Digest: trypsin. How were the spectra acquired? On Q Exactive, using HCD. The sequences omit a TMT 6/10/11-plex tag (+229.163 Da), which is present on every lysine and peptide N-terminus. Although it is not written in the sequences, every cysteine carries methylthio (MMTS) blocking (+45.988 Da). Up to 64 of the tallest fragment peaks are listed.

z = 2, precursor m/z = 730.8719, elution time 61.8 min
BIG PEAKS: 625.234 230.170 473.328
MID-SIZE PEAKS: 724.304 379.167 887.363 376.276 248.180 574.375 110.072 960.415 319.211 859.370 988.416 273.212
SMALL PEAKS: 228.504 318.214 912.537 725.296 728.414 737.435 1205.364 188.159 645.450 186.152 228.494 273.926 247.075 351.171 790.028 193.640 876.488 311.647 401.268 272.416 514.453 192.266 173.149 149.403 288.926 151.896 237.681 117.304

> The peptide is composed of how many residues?
The peptide is 8 residues long.

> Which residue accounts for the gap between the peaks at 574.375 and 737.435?
The residue matching the gap of 163.060 is tyrosine (Y), residue mass 163.063.

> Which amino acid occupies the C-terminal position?
K, lysine.

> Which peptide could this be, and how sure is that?
1. CMDVYTPK 99%

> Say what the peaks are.
230.170 (cleaved tag), 247.075 (internal MD), 351.171 (a1), 376.276 (y1), 379.167 (b1), 473.328 (y2), 574.375 (y3), 625.234 (b3), 724.304 (b4), 737.435 (y4), 859.370 (a5), 887.363 (b5), 960.415 (a6), 988.416 (b6)